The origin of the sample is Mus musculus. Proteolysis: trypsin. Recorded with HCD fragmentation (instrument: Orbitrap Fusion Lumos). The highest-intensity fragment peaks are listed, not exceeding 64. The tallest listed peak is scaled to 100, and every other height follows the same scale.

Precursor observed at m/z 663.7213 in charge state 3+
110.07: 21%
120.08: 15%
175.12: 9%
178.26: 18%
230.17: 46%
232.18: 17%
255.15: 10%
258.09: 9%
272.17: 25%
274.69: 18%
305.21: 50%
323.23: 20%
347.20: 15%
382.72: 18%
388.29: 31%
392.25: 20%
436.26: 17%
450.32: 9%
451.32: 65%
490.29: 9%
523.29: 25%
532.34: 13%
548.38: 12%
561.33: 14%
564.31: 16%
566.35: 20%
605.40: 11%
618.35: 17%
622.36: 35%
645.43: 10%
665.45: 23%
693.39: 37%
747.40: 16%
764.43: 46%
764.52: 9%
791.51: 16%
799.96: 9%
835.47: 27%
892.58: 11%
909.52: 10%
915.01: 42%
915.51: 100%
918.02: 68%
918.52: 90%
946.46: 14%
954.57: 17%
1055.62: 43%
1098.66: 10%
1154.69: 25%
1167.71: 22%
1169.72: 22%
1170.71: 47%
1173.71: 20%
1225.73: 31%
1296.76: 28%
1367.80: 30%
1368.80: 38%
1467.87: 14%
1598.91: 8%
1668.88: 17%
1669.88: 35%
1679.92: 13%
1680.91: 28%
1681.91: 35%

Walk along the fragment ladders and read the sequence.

In neutral form, the 3+ precursor at m/z 663.7213 has a mass of 1988.142 Da.

Beginning at water plus a proton (19.018), read the y ions from the C-terminus:
y1 175.12: +156.10 = R
y2 272.17: +97.05 = P
y4 791.51: +519.34 = a gap that may be K(+304.21) + S (this step gives no order)
y5 954.57: +163.06 = Y
y6 1055.62: +101.05 = T
y7 1154.69: +99.07 = V
y8 1225.73: +71.04 = A
y9 1296.76: +71.03 = A
y10 1367.80: +71.04 = A
Step from the last y ion to MH+: 621.35 = an unresolved gap

b ions read from the N-terminal end; the starting point is a proton (1.007):
b1 392.25: +391.24 = S with the terminal +304.21
b2 523.29: +131.04 = M
b3 622.36: +99.07 = V
b4 693.39: +71.03 = A
b5 764.43: +71.04 = A
b6 835.47: +71.04 = A

These steps get as far as (tmtpro)-SMVAAAVTY(519.34 Da)PR, leaving the gaps open.

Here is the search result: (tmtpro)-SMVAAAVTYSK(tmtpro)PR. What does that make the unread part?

SK(tmtpro) accounts for the 519.34 gap (calc. 519.334).
The whole peptide comes to 1988.137 Da, against 1988.142 measured.

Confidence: near certain
Peak annotations: 175.12 -> y1+ | 255.15 -> y2-NH3+ | 272.17 -> y2+ | 305.21 -> intact tag | 392.25 -> b1+ | 523.29 -> b2+ | 622.36 -> b3+ | 693.39 -> b4+ | 764.43 -> b5+ | 791.51 -> y4+ | 835.47 -> b6+ | 954.57 -> y5+ | 1055.62 -> y6+ | 1154.69 -> y7+ | 1225.73 -> y8+ | 1296.76 -> y9+ | 1367.80 -> y10+ | 1368.80 -> y10+ 13C